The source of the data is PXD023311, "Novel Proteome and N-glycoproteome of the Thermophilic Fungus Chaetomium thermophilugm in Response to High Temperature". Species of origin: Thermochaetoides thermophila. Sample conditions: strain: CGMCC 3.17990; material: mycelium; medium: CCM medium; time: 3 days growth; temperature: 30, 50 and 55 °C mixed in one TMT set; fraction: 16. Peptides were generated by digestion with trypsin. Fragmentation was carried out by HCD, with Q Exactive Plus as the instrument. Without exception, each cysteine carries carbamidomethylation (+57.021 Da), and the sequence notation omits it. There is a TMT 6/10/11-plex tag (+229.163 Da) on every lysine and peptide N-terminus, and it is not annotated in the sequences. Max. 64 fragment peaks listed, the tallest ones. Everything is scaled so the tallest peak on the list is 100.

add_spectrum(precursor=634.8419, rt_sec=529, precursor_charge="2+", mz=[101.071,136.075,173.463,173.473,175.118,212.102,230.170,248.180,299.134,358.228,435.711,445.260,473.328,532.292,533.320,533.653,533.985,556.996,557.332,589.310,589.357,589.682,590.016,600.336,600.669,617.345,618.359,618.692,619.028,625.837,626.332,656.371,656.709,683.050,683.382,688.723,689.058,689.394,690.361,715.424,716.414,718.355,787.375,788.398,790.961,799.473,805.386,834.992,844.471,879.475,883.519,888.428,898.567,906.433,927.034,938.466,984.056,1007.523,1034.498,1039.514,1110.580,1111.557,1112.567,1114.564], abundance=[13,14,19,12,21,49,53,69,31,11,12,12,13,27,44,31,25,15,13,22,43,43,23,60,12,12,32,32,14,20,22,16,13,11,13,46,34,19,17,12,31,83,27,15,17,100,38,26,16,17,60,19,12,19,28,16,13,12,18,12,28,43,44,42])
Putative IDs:
  TQTGVYQSR | probable, 90%
Modifications: only the fixed ones; Monoisotopic mass: 1267.6724 Da; Mass error: -2.4 ppm; Matched intensity: 13%; Organism: Chaetomium thermophilum; Precursor neutral mass: 1267.669 Da
Assigned peaks: 175.118 [y1]; 938.466 [y8]; 617.345 [b4]; 716.414 [b5]; 879.475 [b6]; 625.837 [prec-H2O++]; 626.332 [prec-NH3++]; 101.071 [Q immonium]; 136.075 [Y immonium]; 230.170 [whole tag]